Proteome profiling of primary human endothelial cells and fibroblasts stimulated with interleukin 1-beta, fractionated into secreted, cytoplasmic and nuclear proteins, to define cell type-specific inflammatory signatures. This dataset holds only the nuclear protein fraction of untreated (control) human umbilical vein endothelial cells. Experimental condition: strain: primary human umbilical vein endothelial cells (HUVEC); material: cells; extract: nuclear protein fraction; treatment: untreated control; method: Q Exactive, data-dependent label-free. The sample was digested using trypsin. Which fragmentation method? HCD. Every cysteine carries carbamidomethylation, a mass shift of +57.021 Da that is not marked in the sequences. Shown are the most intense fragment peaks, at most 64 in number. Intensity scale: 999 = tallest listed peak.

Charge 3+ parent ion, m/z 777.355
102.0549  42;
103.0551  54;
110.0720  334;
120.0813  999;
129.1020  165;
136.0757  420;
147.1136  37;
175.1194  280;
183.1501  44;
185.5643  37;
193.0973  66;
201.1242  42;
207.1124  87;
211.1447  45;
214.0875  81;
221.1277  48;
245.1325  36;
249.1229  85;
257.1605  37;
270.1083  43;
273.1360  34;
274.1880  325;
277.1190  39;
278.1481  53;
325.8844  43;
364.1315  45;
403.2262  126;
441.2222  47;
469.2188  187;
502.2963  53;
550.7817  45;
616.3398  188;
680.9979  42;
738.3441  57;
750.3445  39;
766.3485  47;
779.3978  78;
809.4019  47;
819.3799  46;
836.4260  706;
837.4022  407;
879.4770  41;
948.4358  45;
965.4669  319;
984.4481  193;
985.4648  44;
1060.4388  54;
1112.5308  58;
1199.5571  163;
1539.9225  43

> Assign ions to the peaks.
120.0813 imm. F; 836.4260 y7; 136.0757 imm. Y; 837.4022 b8; 110.0720 imm. H; 274.1880 y2; 965.4669 y8; 175.1194 y1; 984.4481 b9; 616.3398 y5; 469.2188 b4; 1199.5571 y10; 403.2262 y3; 249.1229 internal FE-28; 779.3978 y6; 1112.5308 y9; 738.3441 y12-18^2; 502.2963 y4; 441.2222 a4; 819.3799 b8-18; 948.4358 y8-17; 270.1083 internal PDG; 102.0549 imm. E; 277.1190 internal FE; 257.1605 y2-17

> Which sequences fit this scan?
APYHPDGVFM(ox)SFEGYNVEVR - 0.99

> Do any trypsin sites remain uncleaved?
None.

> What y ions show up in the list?
y1, y2, y3, y4, y5, y6, y7, y8, y9 and y10.